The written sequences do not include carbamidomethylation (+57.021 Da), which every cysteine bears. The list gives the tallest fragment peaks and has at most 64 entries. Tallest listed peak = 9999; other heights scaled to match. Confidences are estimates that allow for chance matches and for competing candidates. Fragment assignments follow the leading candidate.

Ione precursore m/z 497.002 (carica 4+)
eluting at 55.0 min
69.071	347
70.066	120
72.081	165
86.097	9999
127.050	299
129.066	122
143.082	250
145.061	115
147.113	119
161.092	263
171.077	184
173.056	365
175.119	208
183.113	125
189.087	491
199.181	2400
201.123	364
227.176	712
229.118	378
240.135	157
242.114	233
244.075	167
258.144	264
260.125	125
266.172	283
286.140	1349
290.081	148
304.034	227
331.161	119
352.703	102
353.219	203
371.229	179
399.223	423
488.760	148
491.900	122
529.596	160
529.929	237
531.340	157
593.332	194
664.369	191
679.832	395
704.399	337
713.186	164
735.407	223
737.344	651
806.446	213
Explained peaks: 70.066: imm. P, 86.097: imm. L/I, 145.061: a2, 173.056: b2, 175.119: y1, 183.113: SI-H2O internal, 199.181: II-CO internal, 201.123: SI internal, 227.176: II internal, 229.118: DI internal, 258.144: a3, 266.172: y4^2+, 286.140: b3, 371.229: a4, 399.223: b4, 491.900: y13^3+, 529.596: y14^3+, 529.929: y14^3+ isotope, 531.340: y4, 679.832: y12^2+, 737.344: y13^2+
Hits:
1. GDIIIDGGNSHYPDSIRR	90%
Modifications: none; Molecular formula: C84H133N27O29; Intensity explained: 79%; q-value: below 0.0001; Taxon: Cryptococcus neoformans

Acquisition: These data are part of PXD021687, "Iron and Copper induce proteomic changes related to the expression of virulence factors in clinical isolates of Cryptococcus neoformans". Source organism: Cryptococcus neoformans VNI. Sample details: strain: clinical isolate 2807 (VNI); material: cytoplasmic protein extract of yeast cells; medium: minimal medium. Digested with trypsin. The mass spectrometer was Q Exactive HF.